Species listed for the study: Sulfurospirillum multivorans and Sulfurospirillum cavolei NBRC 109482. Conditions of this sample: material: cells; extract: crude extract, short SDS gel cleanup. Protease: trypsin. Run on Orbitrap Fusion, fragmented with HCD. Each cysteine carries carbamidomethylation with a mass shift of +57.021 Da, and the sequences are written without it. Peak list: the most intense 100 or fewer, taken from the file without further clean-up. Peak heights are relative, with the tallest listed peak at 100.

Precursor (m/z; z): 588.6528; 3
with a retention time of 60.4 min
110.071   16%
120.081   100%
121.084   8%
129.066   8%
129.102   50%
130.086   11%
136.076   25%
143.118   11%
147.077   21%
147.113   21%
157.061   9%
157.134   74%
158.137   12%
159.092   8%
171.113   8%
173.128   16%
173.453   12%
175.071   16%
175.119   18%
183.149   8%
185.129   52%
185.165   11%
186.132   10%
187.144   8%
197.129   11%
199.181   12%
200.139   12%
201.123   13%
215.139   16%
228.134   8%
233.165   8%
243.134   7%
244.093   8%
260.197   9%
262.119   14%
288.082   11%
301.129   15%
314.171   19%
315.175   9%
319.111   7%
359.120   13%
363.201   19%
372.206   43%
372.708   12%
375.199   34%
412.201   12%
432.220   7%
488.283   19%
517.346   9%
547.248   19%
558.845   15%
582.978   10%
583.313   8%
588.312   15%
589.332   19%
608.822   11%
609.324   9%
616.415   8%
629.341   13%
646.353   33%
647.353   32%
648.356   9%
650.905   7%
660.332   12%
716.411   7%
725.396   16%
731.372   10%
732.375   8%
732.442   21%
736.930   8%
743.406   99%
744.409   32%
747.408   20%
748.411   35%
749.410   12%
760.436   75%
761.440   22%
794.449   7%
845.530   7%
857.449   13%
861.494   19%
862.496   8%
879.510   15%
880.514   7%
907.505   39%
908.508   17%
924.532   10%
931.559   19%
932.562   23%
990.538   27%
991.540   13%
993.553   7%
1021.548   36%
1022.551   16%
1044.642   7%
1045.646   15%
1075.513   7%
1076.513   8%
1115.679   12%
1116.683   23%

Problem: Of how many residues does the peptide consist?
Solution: Residues: 17.

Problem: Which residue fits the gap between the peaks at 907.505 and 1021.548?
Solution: Delta = 114.043; match: asparagine (N) (residue mass 114.043).

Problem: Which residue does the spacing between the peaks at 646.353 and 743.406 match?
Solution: The spacing of 97.053 matches proline (P), whose residue mass is 97.053.

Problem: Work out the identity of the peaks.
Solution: imm F 120.08, imm F M+1 121.08, y1-H2O 129.10, y1-NH3 130.09, y1 147.11, internal-LGG 228.13, y9-H2O++ 363.20, y9++ 372.21, y9++ M+1 372.71, y5 375.20, y6 488.28, precursor-NH3+++ 582.98, precursor-NH3+++ M+1 583.31, b5-H2O 629.34, y8 646.35, y9-H2O 725.40, a6 732.44, y9 743.41, y9 M+1 744.41, b6 760.44, b6 M+1 761.44, y10 857.45, a7 879.51, a7 M+1 880.51, b7 907.51, b7 M+1 908.51, a8 993.55, b8 1021.55, b8 M+1 1022.55

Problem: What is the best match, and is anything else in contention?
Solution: IREFTLFNPGTLGGGGK (99%)

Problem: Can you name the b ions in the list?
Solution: b6, b7 and b8.